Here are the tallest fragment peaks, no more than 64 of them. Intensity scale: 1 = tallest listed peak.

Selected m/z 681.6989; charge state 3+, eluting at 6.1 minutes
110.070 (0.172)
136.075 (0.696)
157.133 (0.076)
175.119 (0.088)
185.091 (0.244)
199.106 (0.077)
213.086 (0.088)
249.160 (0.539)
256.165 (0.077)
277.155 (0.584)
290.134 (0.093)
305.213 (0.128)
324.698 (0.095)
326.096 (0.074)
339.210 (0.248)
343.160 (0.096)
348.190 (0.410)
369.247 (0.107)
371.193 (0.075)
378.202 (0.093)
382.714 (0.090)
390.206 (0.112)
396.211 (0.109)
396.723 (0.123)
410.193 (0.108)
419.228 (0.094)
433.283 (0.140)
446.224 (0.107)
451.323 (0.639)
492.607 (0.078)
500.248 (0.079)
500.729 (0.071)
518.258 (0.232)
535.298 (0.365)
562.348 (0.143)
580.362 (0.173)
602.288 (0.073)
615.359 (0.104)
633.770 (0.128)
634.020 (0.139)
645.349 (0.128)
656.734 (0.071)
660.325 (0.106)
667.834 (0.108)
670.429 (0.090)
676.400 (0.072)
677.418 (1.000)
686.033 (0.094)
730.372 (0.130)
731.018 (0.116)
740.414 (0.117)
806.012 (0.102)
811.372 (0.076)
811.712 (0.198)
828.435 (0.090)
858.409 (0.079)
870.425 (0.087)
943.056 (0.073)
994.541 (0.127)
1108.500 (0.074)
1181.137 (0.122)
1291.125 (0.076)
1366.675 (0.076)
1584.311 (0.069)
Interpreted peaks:
136.075 imm(Y)
185.091 int. DP-CO
213.086 int. DP
249.160 a2
256.165 int. AIA
277.155 b2
290.134 int. STT
305.213 tag ion
339.210 y3 2+
348.190 b3
369.247 int. IAIA
396.723 y4 2+
451.323 y1
562.348 y2-H2O
580.362 y2
677.418 y3
994.541 y6
1366.675 b13
Rank 1: YIAIASTTVETTDPEK[+304.2071] [probable, 90%]
Modifications: a TMTpro tag on K16
Molecular formula: C84[13C]7H148N18[15N]2O32
Intensity explained: 53%
Protein match: Rab GDP dissociation inhibitor alpha (GDI1, P31150)
Neutral mass: 2042.075 Da
Residues whose order the peaks leave open: Y1-I2, I4-E10

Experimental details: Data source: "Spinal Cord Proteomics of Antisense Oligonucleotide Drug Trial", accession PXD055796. Sample: Homo sapiens. Recorded for this sample: run type: fraction series; material: spinal cord tissue; extract: high-pH reversed-phase peptide fraction; fraction: 54. Proteins were cut into peptides with trypsin. The peptide ions were fragmented by HCD; the mass spectrometer was Orbitrap Astral.